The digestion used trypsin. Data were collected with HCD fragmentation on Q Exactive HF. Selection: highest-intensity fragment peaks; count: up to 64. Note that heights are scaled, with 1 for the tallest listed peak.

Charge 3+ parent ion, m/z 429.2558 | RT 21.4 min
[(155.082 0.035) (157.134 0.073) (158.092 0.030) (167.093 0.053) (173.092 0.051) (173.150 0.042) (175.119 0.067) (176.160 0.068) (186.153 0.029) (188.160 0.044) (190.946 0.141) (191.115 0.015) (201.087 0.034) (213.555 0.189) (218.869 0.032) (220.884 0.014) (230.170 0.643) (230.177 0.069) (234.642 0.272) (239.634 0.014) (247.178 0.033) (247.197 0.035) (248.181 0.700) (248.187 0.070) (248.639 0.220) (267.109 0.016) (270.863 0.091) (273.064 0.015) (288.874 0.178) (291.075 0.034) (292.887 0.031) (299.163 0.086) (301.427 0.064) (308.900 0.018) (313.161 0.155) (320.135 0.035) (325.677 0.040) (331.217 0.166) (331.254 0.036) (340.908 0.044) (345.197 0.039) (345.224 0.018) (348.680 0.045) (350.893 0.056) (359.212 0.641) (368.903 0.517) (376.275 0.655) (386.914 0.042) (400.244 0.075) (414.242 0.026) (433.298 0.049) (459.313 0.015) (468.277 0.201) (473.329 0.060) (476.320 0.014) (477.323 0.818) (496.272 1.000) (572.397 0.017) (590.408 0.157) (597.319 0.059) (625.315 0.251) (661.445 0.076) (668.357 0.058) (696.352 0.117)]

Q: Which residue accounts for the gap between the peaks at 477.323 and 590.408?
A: Gap: 113.085 | Match: leucine or isoleucine (L/I) | Residue mass: 113.084

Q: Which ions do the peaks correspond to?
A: {"y1": 376.275, "y2": 477.323, "y3": 590.408, "y4": 661.445, "b1": 359.212, "b2": 496.272, "b2 2+": 248.639, "b3": 625.315, "b3 2+": 313.161, "b4": 696.352, "b4 2+": 348.680, "y2-H2O": 459.313, "y3-H2O": 572.397, "b2-H2O 2+": 239.634, "a1": 331.217, "a2": 468.277, "a3": 597.319, "a4": 668.357, "internal EA-CO": 173.092, "internal EA": 201.087, "internal HE": 267.109, "tag ion": 230.170}

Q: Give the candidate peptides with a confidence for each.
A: [TMT6plex]-EHEAITK[TMT6plex]
How sure: confident

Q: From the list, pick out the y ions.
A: y1, y2, y3 and y4.

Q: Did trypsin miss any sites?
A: It has none.

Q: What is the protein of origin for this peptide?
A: Histone acetyltransferase KAT8 (Kat8, Q9D1P2), residues 169 to 175.